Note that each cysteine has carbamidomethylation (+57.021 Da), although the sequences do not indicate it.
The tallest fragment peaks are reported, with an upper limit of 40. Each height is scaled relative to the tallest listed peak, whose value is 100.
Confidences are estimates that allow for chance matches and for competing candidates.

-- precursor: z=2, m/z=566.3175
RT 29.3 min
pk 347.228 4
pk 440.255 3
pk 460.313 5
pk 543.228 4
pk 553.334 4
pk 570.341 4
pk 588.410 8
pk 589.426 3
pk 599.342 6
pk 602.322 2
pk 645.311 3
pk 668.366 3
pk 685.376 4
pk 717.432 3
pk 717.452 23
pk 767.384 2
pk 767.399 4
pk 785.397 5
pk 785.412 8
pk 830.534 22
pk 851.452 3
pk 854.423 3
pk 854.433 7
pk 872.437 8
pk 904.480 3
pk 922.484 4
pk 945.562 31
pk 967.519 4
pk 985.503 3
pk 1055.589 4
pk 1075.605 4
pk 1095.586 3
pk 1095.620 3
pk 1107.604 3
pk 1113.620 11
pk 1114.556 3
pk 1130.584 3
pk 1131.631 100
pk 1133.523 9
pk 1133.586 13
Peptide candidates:
1. GEDLEKLSIK [0.99]
PTMs: none
Chemical formula: C49H86N12O18
Monoisotopic mass: 1130.6183 Da
Measured neutral mass: 1130.620 Da
Residues whose order the peaks leave open: G1-E2, I9-K10
Peak assignments: y3+ 347.228, y4+ 460.313, y5+ 588.410, y6+ 717.452, b7-H2O+ 767.399, b7+ 785.397, y7+ 830.534, b8-H2O+ 854.423, b8+ 872.437, y8+ 945.562, b9-H2O+ 967.519, precursor+ 1131.631

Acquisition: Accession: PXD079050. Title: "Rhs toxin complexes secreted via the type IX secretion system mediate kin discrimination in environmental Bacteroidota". Organism(s): Chryseobacterium nematophagum. The sample: material: culture supernatant (secreted proteins); time: overnight culture; extract: TCA precipitation. Proteolysis: trypsin. The mass spectrometer used for acquisition was timsTOF HT.